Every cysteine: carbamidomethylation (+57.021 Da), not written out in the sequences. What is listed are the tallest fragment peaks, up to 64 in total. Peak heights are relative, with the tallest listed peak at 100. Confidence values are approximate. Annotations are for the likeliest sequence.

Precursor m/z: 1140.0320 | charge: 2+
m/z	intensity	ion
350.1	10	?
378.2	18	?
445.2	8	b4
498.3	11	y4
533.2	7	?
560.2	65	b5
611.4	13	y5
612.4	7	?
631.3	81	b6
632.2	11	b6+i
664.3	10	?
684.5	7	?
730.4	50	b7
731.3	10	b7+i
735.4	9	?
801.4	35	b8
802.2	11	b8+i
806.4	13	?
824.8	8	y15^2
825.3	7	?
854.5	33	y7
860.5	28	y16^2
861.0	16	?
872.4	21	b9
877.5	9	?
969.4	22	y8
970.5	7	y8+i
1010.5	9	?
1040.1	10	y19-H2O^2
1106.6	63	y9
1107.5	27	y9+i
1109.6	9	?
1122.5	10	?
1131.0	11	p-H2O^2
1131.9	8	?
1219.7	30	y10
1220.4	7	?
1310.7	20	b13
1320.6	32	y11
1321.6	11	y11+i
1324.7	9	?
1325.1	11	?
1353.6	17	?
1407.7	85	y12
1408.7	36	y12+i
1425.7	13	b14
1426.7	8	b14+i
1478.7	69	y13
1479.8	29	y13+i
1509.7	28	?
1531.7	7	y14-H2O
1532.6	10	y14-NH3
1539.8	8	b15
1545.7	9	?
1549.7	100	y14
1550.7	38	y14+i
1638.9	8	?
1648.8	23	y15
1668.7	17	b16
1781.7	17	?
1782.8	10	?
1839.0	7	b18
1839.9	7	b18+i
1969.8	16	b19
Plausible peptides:
1. [Gln->pyro-Glu]-QAVYDAVAASTLHDNELGMYK [very strong]
Modifications: cyclisation to pyroglutamate on the N-terminus; Chemical formula: C100H151N25O34S; Precursor error: -3.6 ppm; Cleavages seen: 16 of 20

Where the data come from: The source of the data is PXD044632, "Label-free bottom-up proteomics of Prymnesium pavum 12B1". The sample originates from Prymnesium parvum. The peptides result from digestion with trypsin. Tandem mass spectra were obtained on Orbitrap Fusion by means of CID fragmentation. Fragment m/z values are accurate only to about 0.5.